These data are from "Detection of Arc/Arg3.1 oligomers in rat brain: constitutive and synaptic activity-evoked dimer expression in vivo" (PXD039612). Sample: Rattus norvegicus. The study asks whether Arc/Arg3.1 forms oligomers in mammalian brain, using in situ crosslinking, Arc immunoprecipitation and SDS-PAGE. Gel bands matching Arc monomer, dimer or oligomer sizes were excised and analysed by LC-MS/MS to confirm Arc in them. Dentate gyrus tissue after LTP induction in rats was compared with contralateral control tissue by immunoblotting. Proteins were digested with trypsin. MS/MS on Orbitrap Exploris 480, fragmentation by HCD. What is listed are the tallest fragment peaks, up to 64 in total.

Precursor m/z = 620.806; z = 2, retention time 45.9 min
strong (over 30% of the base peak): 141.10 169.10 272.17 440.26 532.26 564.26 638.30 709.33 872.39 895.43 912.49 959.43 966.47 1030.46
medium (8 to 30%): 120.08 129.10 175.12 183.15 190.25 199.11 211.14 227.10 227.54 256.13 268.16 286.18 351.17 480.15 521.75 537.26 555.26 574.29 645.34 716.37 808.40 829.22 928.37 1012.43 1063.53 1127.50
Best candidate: LPASYATWM[Oxidation]GK
Chance of being right: 99%
Alternative assignments: nothing close
Chemical formula: C57H85N13O16S
Monoisotopic mass: 1239.5958 Da
Bonds covered: 8 of 10
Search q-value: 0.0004
Protein: Xaa-Pro dipeptidase (Pepd, Q5I0D7)
Measured neutral mass: 1239.597 Da
Order not fixed by the main ion series: M9-K11
Marked peaks: 351.17 (y3 +M[Oxidation]GK), 537.26 (y4 +W), 638.30 (y5 +T), 709.33 (y6 +A), 872.39 (y7 +Y), 959.43 (y8 +S), 1030.46 (y9 +A), 1127.50 (y10 +P), 564.26 (y10++), 211.14 (b2 +LP), 129.10 (y1-H2O), 808.40 (y7-CH4SO), 895.43 (y8-CH4SO), 966.47 (y9-CH4SO), 532.26 (y10-CH4SO++), 555.26 (y10-H2O++), 183.15 (a2), 141.10 (int. PA-CO), 169.10 (int. PA), 256.13 (int. PAS)